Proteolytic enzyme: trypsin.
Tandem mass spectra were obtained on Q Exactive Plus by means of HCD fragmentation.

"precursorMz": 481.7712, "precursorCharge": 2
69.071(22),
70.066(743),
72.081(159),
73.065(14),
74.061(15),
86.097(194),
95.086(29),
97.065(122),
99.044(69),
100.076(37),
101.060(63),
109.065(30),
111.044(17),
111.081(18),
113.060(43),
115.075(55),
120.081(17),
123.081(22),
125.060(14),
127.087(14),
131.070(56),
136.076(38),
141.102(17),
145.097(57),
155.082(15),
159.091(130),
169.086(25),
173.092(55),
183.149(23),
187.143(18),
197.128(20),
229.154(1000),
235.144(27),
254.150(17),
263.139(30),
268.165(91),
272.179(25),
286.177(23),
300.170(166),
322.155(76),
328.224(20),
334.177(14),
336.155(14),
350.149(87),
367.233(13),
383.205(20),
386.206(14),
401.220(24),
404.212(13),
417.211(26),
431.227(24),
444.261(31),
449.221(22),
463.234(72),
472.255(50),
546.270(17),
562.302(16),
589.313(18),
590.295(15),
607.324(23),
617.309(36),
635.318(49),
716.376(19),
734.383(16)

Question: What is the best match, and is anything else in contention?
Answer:
  ATLWYVPL: 95%

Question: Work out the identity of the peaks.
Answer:
229.15  y2+
328.22  y3+
173.09  b2+
286.18  b3+
472.26  b4+
635.32  b5+
734.38  b6+
155.08  b2-H2O+
268.17  b3-H2O+
617.31  b5-H2O+
716.38  b6-H2O+
145.10  a2+
444.26  a4+
607.32  a5+
197.13  internal VP
235.14  internal YV-CO
263.14  internal YV
300.17  internal LW
322.16  internal WY-CO
350.15  internal WY
383.21  internal TLW-H2O
401.22  internal TLW
449.22  internal WYV
463.23  internal LWY
546.27  internal WYVP
562.30  internal LWYV
70.07  imm. P
72.08  imm. V
74.06  imm. T
86.10  imm. L/I
136.08  imm. Y
159.09  imm. W